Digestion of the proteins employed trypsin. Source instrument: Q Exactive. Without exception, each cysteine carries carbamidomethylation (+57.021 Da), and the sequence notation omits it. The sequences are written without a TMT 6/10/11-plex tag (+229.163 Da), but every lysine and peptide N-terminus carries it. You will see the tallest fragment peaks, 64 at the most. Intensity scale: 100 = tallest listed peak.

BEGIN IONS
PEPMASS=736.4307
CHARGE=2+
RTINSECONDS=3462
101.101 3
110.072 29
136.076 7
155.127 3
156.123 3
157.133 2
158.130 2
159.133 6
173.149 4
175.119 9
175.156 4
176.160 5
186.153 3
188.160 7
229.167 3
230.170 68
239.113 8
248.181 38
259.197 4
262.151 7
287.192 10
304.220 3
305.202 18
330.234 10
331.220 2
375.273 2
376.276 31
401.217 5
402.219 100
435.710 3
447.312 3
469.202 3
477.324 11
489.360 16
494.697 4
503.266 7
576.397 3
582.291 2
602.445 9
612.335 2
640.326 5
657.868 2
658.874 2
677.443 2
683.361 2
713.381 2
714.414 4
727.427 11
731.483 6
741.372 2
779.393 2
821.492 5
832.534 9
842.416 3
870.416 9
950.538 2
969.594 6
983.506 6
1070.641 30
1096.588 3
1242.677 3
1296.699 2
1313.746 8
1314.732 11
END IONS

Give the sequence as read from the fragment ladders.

The precursor at m/z 736.4307, charge 2+, has a neutral mass of 1470.847 Da.

The y ions, taken from the C-terminus, build up from water plus a proton (19.018):
y1 376.276: +357.258 = K(+229.16)
y2 489.360: +113.084 = L/I
y3 602.445: +113.085 = L/I
y4 731.483: +129.038 = E
y5 832.534: +101.051 = T
y6 969.594: +137.060 = H
y7 1070.641: +101.047 = T
What remains between the final y ion and the whole peptide (MH+)? 401.21 = a gap that fits D + G, after taking off the terminal +229.16 (order open)

b series read N-terminus first; origin at a proton (1.007):
b1 287.192: +286.185 = G with the terminal +229.16
b2 402.219: +115.027 = maybe D
b3 503.266: +101.047 = T
b4 640.326: +137.060 = H
b5 741.372: +101.046 = T
b6 870.416: +129.044 = E
b7 983.506: +113.090 = L/I
b8 1096.588: +113.082 = L/I
From the final b ion to the whole peptide (MH+ minus water): 357.26 = K(+229.16)

Combined: G<gap 115.027>THTELLK. These steps give only the mass of each gap. Read L as L or I.

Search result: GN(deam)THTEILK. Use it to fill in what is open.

115.027: N(deam), 115.027 by calculation
Peptide mass: 1470.845 Da (calculated).

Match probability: 99%
Fragment matches: [(402.219, "b2"), (230.170, "tag ion"), (376.276, "y1"), (1070.641, "y7"), (110.072, "imm H"), (489.360, "y2"), (727.427, "p-H2O++"), (287.192, "b1"), (602.445, "y3"), (832.534, "y5"), (870.416, "b6"), (239.113, "int. TH"), (503.266, "b3"), (983.506, "b7"), (731.483, "y4"), (969.594, "y6"), (640.326, "b4"), (259.197, "a1"), (1096.588, "b8"), (435.710, "b6++"), (842.416, "a6"), (469.202, "int. THTE"), (741.372, "b5"), (612.335, "a4"), (713.381, "a5")]